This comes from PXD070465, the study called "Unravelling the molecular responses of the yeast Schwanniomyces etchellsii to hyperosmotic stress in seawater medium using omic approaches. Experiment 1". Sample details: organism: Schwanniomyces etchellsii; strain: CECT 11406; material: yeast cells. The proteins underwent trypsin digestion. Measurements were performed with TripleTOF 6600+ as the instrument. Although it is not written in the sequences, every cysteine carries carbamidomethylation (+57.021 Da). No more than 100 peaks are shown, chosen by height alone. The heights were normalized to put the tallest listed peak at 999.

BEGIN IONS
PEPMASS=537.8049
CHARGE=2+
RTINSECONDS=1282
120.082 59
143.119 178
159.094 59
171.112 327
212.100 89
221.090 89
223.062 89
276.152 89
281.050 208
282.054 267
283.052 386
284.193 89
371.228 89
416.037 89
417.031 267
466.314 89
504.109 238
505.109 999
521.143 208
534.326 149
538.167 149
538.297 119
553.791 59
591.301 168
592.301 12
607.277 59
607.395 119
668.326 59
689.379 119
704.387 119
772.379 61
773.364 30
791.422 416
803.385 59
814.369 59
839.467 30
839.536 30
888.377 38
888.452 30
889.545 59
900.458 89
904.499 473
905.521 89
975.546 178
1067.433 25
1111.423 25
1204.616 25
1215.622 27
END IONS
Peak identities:
- y2 +EK, 276.152
- y5 +SLD, 591.301
- y6 +L, 704.387
- y7 +S, 791.422
- y8 +L, 904.499
- y9 +A, 975.546
- b2 +VA, 171.112
- b3 +L, 284.193
- b4 +S, 371.228
- a2, 143.119
- y5 13C, 592.301
Candidate peptides:
1. VALSLSLDEK (confident, 99%)
PTMs: none
Elemental formula: C47H83N11O17
Monoisotopic mass: 1073.5968 Da
Precursor error: -1.5 ppm
Bonds covered: 6 of 9
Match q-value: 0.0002
Observed mass: 1073.595 Da
Order not shown by the fragments: S6-D8, E9-K10